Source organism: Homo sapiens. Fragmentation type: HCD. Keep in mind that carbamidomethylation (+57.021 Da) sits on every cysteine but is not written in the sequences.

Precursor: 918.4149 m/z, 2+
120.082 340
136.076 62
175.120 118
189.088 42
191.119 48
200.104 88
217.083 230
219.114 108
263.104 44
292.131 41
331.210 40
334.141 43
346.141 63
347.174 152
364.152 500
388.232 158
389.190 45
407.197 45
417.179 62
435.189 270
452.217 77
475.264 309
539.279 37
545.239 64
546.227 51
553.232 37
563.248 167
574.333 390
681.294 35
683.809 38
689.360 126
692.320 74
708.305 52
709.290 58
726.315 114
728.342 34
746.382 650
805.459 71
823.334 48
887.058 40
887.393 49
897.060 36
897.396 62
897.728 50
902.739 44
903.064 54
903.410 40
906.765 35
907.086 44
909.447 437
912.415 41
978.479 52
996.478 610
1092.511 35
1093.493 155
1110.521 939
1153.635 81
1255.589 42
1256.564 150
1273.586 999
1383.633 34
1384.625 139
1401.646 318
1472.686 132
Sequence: TDFAQYNSYGDVSGGVR, almost certain
Modifications: none; Bonds covered: 14 of 16; Source protein: Actin-binding LIM protein 1 (ABLIM1, O14639); Residues: 670-686; Organism: Homo sapiens; Observed mass: 1834.815 Da
Peak annotations: F immonium 120.082, Y immonium 136.076, y1 175.120, a2 189.088, int. FA-CO 191.119, int. AQ 200.104, b2 217.083, int. FA 219.114, int. DF 263.104, int. QY 292.131, y3 331.210, int. DFA 334.141, b3-H2O 346.141, int. FAQ 347.174, b3 364.152, y4 388.232, a4 407.197, b4-H2O 417.179, b4 435.189, y5 475.264, b5-H2O 545.239, b5-NH3 546.227, b5 563.248, y6 574.333, y7 689.360, y13-H2O(2+) 692.320, b6-H2O 708.305, b6-NH3 709.290, b6 726.315, y8 746.382, b7-NH3 823.334, y9 909.447, y10 996.478, y11-H2O 1092.511, y11-NH3 1093.493, y11 1110.521, y12-NH3 1256.564, y12 1273.586, y13-H2O 1383.633, y13-NH3 1384.625, y13 1401.646, y14 1472.686